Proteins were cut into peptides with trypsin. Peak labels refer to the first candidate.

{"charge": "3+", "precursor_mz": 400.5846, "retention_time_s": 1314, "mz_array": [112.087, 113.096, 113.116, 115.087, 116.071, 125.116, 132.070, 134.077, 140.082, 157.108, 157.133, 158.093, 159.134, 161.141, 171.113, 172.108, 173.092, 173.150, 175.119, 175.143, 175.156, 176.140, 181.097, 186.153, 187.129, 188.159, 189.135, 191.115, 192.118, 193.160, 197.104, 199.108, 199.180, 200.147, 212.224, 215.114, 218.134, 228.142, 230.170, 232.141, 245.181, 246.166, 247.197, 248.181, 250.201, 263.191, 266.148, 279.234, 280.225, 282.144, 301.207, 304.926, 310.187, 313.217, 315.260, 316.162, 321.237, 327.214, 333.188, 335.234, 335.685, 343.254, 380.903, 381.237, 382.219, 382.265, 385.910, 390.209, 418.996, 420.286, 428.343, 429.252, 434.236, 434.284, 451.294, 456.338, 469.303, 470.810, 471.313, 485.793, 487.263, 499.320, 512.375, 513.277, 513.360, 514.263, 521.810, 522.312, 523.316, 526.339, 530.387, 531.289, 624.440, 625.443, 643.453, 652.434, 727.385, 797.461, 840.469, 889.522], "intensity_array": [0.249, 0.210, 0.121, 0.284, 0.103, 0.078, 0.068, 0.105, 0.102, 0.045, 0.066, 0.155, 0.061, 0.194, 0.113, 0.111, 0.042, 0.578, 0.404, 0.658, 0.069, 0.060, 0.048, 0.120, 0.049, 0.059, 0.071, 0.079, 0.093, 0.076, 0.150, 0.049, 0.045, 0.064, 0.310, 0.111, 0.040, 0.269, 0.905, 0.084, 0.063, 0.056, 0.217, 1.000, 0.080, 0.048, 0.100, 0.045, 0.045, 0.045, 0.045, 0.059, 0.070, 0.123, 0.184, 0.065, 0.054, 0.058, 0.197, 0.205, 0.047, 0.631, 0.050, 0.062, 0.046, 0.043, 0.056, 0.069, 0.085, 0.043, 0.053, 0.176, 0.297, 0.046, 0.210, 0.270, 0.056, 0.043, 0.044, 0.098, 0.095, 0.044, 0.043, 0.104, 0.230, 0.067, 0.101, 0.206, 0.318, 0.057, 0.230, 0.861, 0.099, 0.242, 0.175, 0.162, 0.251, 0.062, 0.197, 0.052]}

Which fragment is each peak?
230.170 is intact tag, 531.289 is y5+, 343.254 is b1+, 175.119 is y1+, 434.236 is y4+, 456.338 is b2+, 727.385 is y7-NH3+, 112.087 is immonium R-NH3, 513.360 is b3+, 335.234 is b4++, 840.469 is y8-NH3+, 333.188 is y3+, 315.260 is a1+, 429.252 is y8++, 652.434 is b4-NH3+, 158.093 is y1-NH3+, 215.114 is y2-NH3+, 513.277 is y5-H2O+, 266.148 is y5++, 232.141 is y2+, 514.263 is y5-NH3+, 316.162 is y3-NH3+, 327.214 is internal LGR, 428.343 is a2+, 335.685 is y6-NH3++, 434.284 is b6++, 157.108 is y1-H2O+

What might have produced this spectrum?
* [TMT6plex]-LLGRPTTGR, firm, 99%

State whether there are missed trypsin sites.
Zero missed sites.

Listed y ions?
y1, y2, y3, y4, y5 and y8.

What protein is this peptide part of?
Phycobiliprotein ApcE (apcE, P28035, Synechococcus sp.), residues 615 to 623.